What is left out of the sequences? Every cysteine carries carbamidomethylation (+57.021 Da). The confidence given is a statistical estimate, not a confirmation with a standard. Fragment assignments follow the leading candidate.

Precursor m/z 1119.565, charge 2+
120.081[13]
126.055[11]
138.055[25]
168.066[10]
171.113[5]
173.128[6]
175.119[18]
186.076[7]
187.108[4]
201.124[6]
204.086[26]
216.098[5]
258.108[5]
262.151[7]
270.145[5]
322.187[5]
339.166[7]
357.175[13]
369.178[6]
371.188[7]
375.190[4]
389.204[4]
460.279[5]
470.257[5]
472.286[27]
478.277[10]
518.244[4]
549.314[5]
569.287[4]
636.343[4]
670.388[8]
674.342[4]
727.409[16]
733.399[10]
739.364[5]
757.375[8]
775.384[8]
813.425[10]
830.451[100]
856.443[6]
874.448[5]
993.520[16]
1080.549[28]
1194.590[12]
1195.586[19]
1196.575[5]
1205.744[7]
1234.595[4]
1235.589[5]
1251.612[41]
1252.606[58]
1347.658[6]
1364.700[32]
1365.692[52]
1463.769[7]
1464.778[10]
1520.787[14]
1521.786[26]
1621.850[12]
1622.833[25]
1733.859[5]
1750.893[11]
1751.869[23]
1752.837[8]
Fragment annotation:
y1 175.119
y2 322.187
y4 478.277
y5 549.314
y6 636.343
y7 733.399
y8 830.451
y9 993.520
y10 1080.549
y11 1194.590
y12 1251.612
y13 1364.700
y14 1463.769
y15 1520.787
b2 187.108
b4 375.190
b8 775.384
b9 874.448
y8-NH3 813.425
y12-NH3 1234.595
y13-NH3 1347.658
y13-NH3^2 674.342
y17-NH3 1733.859
b3-H2O 270.145
b4-H2O 357.175
b5-H2O 470.257
b8-H2O 757.375
b9-H2O 856.443
int. LG 171.113
int. SI-CO 173.128
int. SI 201.124
int. SAG 216.098
int. STSI 389.204
imm(F) 120.081
y12-NH3 M+1 1235.589
y12 M+1 1252.606
y14 M+1 1464.778
Best candidate: VSTSIETGVLGNSYPPSAGVFR
Probability correct: 0.90
Formula: C99H156N26O33
Calculated monoisotopic mass: 2237.1328 Da
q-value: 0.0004
Protein match: Glucan endo-1,3-beta-glucosidase, acidic-like (OLEA9_A066957, A0A8S0T8E1)
Protein positions: 159-180
Organism: Olea europaea
Residues the ladder does not order: V1-S2, T3-S4, I5-T7, G19-V20

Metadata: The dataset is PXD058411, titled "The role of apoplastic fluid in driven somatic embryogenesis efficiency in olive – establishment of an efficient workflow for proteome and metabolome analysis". Source organism: Olea europaea subsp. europaea. The study develops a workflow to analyse proteins and metabolites secreted by olive embryogenic cultures into their liquid conditioned medium, to explore factors affecting somatic embryogenesis competence. Secreted proteins were concentrated by lyophilization, precipitated, and identified by LC-MS/MS, while metabolites were profiled by NMR against fresh control medium. Recorded for this sample: strain: cultivar Galega vulgar, embryogenic line; material: conditioned culture medium (secretome). Digested with trypsin. The instrument in this experiment was Orbitrap Exploris 240.